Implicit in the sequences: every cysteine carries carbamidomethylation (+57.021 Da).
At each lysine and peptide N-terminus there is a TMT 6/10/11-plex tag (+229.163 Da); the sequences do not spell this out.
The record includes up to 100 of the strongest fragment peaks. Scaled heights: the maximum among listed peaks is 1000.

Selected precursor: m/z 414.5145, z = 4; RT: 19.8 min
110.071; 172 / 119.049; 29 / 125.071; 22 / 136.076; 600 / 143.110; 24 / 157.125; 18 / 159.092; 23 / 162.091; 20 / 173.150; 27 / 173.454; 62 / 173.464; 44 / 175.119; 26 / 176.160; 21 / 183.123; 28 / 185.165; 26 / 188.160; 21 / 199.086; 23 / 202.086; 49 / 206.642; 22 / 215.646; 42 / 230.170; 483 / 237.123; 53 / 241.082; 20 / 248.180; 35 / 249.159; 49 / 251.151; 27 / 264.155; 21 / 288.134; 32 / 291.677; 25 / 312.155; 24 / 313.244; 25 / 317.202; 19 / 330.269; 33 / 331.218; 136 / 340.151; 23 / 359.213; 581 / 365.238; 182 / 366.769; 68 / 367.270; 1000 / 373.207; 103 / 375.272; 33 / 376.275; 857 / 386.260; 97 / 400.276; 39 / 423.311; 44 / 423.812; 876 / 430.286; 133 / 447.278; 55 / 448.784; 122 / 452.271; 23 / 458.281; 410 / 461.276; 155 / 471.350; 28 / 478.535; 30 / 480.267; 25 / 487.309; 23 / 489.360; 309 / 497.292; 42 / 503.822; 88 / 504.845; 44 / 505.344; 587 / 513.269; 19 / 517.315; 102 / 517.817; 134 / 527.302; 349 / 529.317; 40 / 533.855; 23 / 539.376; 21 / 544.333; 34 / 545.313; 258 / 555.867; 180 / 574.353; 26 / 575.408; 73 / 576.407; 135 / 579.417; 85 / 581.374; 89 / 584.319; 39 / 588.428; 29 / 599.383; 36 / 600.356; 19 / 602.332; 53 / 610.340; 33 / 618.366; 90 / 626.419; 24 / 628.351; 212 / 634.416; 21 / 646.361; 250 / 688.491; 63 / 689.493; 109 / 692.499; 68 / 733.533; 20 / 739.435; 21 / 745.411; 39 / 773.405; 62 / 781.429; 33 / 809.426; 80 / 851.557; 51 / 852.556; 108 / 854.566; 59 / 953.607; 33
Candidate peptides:
#1 EVSTYIKK: confident, 99%
Theoretical neutral mass: 1654.0274 Da
Backbone bonds with an ion: 7 of 7
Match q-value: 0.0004
Marked peaks:
mz,ion
376.275,y1
733.533,y2
367.270,y2++
423.812,y3++
505.344,y4++
555.867,y5++
599.383,y6++
359.213,b1
458.281,b2
545.313,b3
646.361,b4
809.426,b5
527.302,b3-H2O
628.351,b4-H2O
331.218,a1
430.286,a2
517.315,a3
618.366,a4
781.429,a5
471.350,internal IK
634.416,internal YIK
136.076,immonium Y
230.170,whole tag

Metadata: This one is from Homo sapiens. Experimental condition: material: sperm from semen; clinical group: normal. The proteins had been digested by trypsin. The mass spectrometer used was Orbitrap Fusion, with HCD as the fragmentation method.